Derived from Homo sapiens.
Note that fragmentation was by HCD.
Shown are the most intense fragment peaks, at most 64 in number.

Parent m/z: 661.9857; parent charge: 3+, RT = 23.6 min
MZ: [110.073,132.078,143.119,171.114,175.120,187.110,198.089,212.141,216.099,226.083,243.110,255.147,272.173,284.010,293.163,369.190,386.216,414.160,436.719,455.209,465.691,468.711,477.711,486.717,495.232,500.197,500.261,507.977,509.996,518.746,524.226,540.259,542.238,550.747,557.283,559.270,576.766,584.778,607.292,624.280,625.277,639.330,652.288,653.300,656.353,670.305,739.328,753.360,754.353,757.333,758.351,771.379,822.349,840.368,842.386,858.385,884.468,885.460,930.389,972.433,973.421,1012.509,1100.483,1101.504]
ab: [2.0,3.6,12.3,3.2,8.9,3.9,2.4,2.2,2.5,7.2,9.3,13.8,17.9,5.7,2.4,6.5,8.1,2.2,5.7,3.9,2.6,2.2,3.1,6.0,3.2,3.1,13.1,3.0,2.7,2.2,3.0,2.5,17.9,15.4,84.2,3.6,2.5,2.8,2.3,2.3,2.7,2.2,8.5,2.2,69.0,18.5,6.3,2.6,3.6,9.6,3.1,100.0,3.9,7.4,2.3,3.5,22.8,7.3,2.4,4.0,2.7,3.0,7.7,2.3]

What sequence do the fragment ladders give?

The precursor ion (m/z 661.9857, charge 3+) has a neutral mass of 1982.935 Da.

Here is the y series, read from the C-terminus and starting from water plus a proton (19.018):
y1 175.120: +156.102 = R
y2 272.173: +97.053 = P
y3 386.216: +114.043 = N
y4 500.261: +114.045 = N
y5 557.283: +57.022 = G
y6 656.353: +99.070 = V
y7 771.379: +115.026 = D
y8 884.468: +113.089 = L/I
y9 1012.509: +128.041 = Q
Delta (MH+ - last y): 971.43 = an open gap

b series read N-terminus first; origin at a proton (1.007):
b2 171.114: +170.107 = a gap consistent with A + V, or G + L/I
b4 455.209: +284.095 = a gap consistent with H + M(+15.99)
b5 542.238: +87.029 = S
b6 670.305: +128.067 = Q
b7 757.333: +87.028 = S
b8 858.385: +101.052 = T
b9 972.433: +114.048 = N
b10 1100.483: +128.050 = Q

Sequence with mass gaps: <gap 170.107><gap 284.095>SQSTNQLDVGNNPR. Any L could be I.

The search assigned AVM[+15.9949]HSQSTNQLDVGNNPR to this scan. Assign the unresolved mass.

Gap 170.107 -> AV (170.106)
Gap 284.095 -> M[+15.9949]H (284.094)
Whole peptide: calculated 1982.923 Da, measured 1982.935.

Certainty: very strong, 99%
Fragment annotation: 771.379 y7, 557.283 y5, 656.353 y6, 884.468 y8, 670.305 b6, 272.173 y2, 542.238 b5, 550.747 b10^2+, 255.147 y2-NH3, 500.261 y4, 143.119 a2, 757.333 b7, 243.110 internal NQ, 175.120 y1, 652.288 b6-H2O, 386.216 y3, 1100.483 b10, 840.368 b8-H2O, 369.190 y3-NH3, 739.328 b7-H2O, 486.717 b9^2+, 972.433 b9, 455.209 b4, 754.353 y7-NH3, 858.385 b8, 171.114 b2, 500.197 internal M[+15.9949]HSQ, 477.711 b9-H2O^2+, 524.226 b5-H2O, 1012.509 y9, 753.360 y7-H2O, 216.099 internal SQ, 540.259 y5-NH3, 198.089 internal SQ-H2O, 607.292 b11^2+, 639.330 y6-NH3, 110.073 imm. H